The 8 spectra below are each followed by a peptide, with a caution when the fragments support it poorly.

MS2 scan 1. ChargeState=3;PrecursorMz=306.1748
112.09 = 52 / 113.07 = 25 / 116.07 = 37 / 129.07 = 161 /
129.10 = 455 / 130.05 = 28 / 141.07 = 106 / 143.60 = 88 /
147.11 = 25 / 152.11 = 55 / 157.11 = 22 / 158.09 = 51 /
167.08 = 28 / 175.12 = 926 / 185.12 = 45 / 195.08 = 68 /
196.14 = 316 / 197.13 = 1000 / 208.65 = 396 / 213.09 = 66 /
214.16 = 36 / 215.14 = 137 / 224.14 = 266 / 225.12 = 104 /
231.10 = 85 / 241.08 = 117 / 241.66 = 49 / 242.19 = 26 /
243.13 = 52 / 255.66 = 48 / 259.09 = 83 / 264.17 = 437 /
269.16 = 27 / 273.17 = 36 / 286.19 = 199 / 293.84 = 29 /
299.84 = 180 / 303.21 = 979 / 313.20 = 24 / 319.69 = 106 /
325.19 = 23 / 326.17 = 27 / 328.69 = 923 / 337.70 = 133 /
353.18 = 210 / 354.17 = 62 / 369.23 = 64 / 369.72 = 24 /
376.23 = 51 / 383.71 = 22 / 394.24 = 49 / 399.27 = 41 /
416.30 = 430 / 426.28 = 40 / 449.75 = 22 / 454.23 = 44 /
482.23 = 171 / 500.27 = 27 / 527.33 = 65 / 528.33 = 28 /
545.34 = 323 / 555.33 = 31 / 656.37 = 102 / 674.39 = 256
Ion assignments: 303.21 [y2], 175.12 [y1], 328.69 [y5-H2O(2+)], 264.17 [y4-H2O(2+)], 416.30 [y3], 208.65 [y3(2+)], 545.34 [y4], 674.39 [y5], 286.19 [y2-NH3], 215.14 [a2], 337.70 [y5(2+)], 241.08 [EE-H2O internal], 225.12 [b2-H2O], 656.37 [y5-H2O], 143.60 [y2-NH3(2+)], 231.10 [EE-CO internal], 259.09 [EE internal], 527.33 [y4-H2O], 354.17 [b3-H2O], 152.11 [y2(2+)], 243.13 [b2], 112.09 [R-NH3 immonium], 158.09 [y1-NH3], 394.24 [y6(2+)], 399.27 [y3-NH3], 273.17 [y4(2+)], 500.27 [EELK internal], 242.19 [LK internal], 157.11 [y1-H2O]
Ranked matches: {"ELEELKR": "90%"}
PTMs: none
Cleavages seen: 6 of 6
Order not shown by the fragments: none

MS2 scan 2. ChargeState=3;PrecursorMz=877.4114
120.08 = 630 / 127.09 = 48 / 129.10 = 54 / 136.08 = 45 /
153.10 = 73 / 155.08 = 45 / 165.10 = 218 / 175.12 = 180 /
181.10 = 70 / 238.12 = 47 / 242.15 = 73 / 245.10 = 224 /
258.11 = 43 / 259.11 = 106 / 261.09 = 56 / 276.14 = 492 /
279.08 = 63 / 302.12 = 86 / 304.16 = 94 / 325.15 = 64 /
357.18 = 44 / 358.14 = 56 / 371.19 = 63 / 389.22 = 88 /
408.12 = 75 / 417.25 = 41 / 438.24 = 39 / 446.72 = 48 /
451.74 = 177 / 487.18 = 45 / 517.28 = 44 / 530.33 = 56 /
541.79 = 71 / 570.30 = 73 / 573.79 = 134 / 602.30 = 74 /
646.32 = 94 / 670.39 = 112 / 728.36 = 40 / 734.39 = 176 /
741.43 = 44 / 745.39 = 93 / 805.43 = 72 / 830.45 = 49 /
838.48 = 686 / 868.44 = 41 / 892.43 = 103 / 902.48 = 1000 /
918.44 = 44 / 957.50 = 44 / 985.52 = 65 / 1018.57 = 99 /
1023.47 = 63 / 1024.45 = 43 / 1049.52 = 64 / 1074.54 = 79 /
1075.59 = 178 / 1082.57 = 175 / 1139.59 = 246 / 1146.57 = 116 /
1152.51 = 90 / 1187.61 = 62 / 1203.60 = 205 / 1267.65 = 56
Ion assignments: 120.08 [F immonium], 276.14 [b2], 1203.60 [y11], 175.12 [y1], 573.79 [y10(2+)], 1146.57 [y10], 259.11 [b2-NH3], 892.43 [b7], 304.16 [y2], 646.32 [b5], 745.39 [b6], 1152.51 [b9], 389.22 [b3], 602.30 [y11(2+)], 1049.52 [y9], 371.19 [LQE internal], 1023.47 [b8], 530.33 [y4], 517.28 [b4], 357.18 [QEV internal], 728.36 [b6-NH3]
Ranked matches: {"FQLQEVM[+15.9949]MEFQGPMPAGM[+31.9898]LIER": "45%", "FQLQEVM[+15.9949]MEFQGPM[+31.9898]PAGMLIER": "40%"}

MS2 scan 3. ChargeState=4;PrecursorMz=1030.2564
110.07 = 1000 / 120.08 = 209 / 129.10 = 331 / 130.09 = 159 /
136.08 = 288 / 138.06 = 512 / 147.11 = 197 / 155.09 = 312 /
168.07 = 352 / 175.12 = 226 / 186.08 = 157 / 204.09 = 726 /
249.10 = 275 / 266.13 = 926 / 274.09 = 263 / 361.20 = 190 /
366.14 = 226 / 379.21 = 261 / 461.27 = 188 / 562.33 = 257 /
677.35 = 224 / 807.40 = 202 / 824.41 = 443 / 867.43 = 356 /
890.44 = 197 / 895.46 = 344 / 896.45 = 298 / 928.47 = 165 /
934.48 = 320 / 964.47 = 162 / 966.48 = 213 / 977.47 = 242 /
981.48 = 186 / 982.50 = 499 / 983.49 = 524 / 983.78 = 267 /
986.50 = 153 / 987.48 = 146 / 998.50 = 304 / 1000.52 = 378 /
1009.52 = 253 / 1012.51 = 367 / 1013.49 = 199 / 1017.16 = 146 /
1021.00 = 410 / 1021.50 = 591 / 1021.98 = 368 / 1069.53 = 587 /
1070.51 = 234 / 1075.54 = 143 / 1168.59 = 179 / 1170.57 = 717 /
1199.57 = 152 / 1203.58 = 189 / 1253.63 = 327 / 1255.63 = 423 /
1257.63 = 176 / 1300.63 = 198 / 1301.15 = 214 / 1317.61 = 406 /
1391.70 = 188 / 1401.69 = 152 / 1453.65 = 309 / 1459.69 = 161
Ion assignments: 110.07 [H immonium], 266.13 [b2], 1170.57 [y11], 1069.53 [y10], 982.50 [y9], 824.41 [y7], 1317.61 [y12], 867.43 [b23(3+)], 895.46 [y8], 129.10 [y1-H2O], 896.45 [b24(3+)], 249.10 [b2-NH3], 379.21 [b3], 562.33 [y5], 677.35 [y6], 120.08 [F immonium], 807.40 [b7], 1300.63 [b23(2+)], 147.11 [y1], 361.20 [b3-H2O], 1391.70 [b25-H2O(2+)], 461.27 [y4], 964.47 [y9-H2O], 1459.69 [b13], 130.09 [y1-NH3], 986.50 [b17(2+)]
Ranked matches: {"HQLLEADISAHEDRLKDLNSQADSLM[+15.9949]TSSAFDTSQVK with an M+1 precursor": "85%"}
PTMs: oxidation on M26
Cleavages seen: 17 of 36
Order not shown by the fragments: H1-Q2, L4-D7, I8-D13, R14-D17, L18-D23, S34-V36

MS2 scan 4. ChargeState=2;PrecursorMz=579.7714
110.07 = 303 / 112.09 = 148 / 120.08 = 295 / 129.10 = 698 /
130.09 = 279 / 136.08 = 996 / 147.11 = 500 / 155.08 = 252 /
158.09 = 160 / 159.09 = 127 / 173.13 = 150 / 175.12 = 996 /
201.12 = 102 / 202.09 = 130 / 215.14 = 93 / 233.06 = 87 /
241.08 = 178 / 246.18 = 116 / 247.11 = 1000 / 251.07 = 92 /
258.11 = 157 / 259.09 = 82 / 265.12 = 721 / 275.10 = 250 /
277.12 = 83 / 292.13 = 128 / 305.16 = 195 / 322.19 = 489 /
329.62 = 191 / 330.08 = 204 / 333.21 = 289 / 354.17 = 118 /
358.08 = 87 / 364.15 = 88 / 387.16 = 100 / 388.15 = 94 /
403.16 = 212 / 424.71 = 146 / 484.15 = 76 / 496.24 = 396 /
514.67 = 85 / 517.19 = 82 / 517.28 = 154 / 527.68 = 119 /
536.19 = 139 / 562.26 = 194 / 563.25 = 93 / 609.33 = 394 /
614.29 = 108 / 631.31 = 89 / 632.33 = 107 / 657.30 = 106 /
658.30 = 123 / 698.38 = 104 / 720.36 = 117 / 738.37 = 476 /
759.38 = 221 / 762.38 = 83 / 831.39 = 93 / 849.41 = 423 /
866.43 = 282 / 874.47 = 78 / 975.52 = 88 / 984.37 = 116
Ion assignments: 136.08 [Y immonium], 265.12 [a2], 129.10 [y1-H2O], 147.11 [y1], 738.37 [y6], 849.41 [y7-NH3], 496.24 [y4], 609.33 [y5], 333.21 [y3], 866.43 [y7], 130.09 [y1-NH3], 275.10 [b2-H2O], 403.16 [b3-H2O], 424.71 [y7-H2O(2+)], 720.36 [y6-H2O], 246.18 [y2], 364.15 [LM[+31.9898]S internal]
Ranked matches: {"EYQELM[+31.9898]SVK": "90%"}
PTMs: dioxidation on M6
Cleavages seen: 7 of 8
Order not shown by the fragments: E1-Y2

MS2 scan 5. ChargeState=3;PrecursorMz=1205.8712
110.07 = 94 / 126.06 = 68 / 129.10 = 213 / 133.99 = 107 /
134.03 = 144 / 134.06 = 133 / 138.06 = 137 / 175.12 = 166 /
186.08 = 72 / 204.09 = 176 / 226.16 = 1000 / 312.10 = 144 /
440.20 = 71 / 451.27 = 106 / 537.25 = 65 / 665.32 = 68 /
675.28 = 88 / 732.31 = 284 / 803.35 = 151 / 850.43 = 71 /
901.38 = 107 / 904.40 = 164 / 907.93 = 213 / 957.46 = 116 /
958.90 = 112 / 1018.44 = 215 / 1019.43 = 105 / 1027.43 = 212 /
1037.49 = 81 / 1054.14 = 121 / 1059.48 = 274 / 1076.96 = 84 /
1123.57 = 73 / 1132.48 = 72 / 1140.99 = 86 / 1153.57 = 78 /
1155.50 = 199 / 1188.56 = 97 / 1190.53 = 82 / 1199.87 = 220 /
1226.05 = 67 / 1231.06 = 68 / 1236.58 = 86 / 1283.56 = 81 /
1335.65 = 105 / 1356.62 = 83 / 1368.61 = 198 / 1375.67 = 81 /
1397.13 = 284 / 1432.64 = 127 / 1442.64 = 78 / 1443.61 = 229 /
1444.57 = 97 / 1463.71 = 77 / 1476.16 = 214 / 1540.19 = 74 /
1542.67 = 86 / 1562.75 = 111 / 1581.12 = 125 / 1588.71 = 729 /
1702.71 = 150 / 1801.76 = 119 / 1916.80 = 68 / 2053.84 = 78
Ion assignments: 226.16 [PK internal], 1588.71 [y30(2+)], 1397.13 [y25(2+)], 732.31 [y6], 1443.61 [y12], 1199.87 [parent-H2O(3+)], 1018.44 [y9], 1476.16 [y27(2+)], 907.93 [b19(2+)], 1027.43 [y17(2+)], 1155.50 [y10], 1368.61 [y24(2+)], 175.12 [y1], 904.40 [y8], 803.35 [y7], 1702.71 [y14], 312.10 [b3], 1432.64 [y26(2+)], 1801.76 [y15], 957.46 [b20(2+)], 958.90 [y16(2+)], 1562.75 [b17], 901.38 [y15(2+)], 451.27 [PKPGA internal], 1335.65 [b15], 110.07 [H immonium], 675.28 [y5], 1140.99 [y19(2+)], 1236.58 [b14], 1542.67 [y13], 1076.96 [y18(2+)], 1356.62 [b26(2+)], 1190.53 [y20(2+)], 1037.49 [b21(2+)], 1283.56 [y11], 2053.84 [y17], 1442.64 [b28(2+)], 1463.71 [b16], 1540.19 [y29(2+)], 1132.48 [y19-NH3(2+)], 440.20 [b4], 850.43 [b18(2+)], 665.32 [b7], 1231.06 [b24(2+)], 1916.80 [y16], 1226.05 [y21(2+)], 537.25 [b5]
Ranked matches: {"C[+39.9949]APKPGASAGPSTAVQVHDVC[+57.0215]VC[+57.0215]QHNTAGPNC[+57.0215]ER": "70%"}

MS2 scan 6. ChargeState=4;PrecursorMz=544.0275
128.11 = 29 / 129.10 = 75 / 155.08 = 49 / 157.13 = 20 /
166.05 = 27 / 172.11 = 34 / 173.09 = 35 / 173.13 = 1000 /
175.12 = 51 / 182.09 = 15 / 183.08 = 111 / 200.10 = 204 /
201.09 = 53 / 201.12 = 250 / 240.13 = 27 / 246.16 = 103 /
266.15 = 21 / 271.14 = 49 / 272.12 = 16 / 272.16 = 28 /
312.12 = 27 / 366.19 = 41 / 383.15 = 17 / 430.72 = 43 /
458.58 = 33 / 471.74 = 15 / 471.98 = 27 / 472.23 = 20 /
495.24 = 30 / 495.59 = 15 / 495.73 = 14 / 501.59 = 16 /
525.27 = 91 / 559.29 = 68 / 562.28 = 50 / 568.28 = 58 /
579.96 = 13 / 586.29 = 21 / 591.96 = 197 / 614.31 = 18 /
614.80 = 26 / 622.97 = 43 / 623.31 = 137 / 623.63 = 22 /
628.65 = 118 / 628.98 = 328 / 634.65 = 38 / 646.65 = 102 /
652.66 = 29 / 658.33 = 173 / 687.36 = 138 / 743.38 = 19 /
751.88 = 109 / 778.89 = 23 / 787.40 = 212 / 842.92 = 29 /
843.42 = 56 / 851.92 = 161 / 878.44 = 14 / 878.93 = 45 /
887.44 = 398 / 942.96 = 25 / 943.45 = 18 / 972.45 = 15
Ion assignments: -
Ranked matches: no peptide assigned

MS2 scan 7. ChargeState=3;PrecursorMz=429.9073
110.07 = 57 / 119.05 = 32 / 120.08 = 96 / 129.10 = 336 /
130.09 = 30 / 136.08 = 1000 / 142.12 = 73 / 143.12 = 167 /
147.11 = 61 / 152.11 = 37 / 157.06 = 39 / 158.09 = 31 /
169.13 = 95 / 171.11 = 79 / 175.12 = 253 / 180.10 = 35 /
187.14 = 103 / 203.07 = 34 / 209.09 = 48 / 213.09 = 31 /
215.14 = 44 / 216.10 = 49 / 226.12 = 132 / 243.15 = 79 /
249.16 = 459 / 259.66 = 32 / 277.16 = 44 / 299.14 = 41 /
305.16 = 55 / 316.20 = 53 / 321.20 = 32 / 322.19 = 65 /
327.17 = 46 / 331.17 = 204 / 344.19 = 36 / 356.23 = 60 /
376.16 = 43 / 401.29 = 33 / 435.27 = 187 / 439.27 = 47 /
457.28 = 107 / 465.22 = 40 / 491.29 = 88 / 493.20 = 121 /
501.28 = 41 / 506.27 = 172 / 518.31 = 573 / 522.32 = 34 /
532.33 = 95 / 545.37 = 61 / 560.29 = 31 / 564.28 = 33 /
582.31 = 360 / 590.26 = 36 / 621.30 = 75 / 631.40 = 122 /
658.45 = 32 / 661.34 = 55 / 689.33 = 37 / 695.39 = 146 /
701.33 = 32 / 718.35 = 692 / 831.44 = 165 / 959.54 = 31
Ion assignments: 718.35 [y5], 175.12 [y1], 506.27 [y3], 831.44 [y6], 457.28 [b4], 187.14 [a2], 621.30 [y4], 356.23 [NKL internal], 215.14 [b2], 376.16 [y2-NH3], 344.19 [TNK internal], 701.33 [y5-NH3], 959.54 [y7], 158.09 [y1-NH3]
Ranked matches: {"LTNKLPDLW[+31.9898]R": "90%"}
PTMs: dioxidation on W9
Cleavages seen: 7 of 9
Order not shown by the fragments: L1-T2, L8-W9

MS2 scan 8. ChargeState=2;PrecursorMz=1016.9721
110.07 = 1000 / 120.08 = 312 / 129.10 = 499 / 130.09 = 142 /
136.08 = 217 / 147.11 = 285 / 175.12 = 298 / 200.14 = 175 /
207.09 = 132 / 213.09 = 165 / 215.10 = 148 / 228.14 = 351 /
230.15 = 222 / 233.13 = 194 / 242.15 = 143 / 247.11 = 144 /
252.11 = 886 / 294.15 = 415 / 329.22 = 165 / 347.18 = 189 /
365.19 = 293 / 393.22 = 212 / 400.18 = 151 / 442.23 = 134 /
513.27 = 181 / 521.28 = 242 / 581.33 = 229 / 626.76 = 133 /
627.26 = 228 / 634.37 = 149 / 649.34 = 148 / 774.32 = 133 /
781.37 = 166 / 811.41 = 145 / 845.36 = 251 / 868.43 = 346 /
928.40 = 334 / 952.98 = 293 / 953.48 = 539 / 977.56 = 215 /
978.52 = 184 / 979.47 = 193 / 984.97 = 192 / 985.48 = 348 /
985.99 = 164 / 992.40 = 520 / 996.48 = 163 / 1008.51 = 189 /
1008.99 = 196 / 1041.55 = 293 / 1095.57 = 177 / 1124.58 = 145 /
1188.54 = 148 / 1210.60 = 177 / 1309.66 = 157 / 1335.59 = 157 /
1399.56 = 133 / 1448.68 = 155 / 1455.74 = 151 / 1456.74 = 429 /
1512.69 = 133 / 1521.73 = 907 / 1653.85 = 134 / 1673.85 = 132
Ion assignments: 110.07 [H immonium], 252.11 [b2], 992.40 [b8], 129.10 [y1-H2O], 294.15 [y2], 985.48 [parent-CH4SO(2+) iso1], 120.08 [F immonium], 365.19 [b3], 1041.55 [y8], 147.11 [y1], 521.28 [y4], 230.15 [y2-CH4SO], 136.08 [Y immonium], 393.22 [y3], 984.97 [parent-CH4SO(2+)], 347.18 [b3-H2O], 329.22 [y3-CH4SO], 634.37 [y5], 649.34 [PYFIQ internal], 130.09 [y1-NH3], 626.76 [b10(2+)], 1512.69 [b12], 1399.56 [b11]
Ranked matches: {"HNIM[+31.9898]DFAMPYFIQVM[+15.9949]K": "50%", "HNIMDFAM[+31.9898]PYFIQVM[+15.9949]K": "35%"}

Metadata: The sample material stems from Homo sapiens. Recorded for this sample: material: integrin adhesion complexes from keratinocytes; time: 72 h culture; extract: DTBP-crosslinked integrin adhesion complex isolation, in-gel trypsin digestion. Peptides were generated by digestion with trypsin. The measurements were made on Q Exactive HF.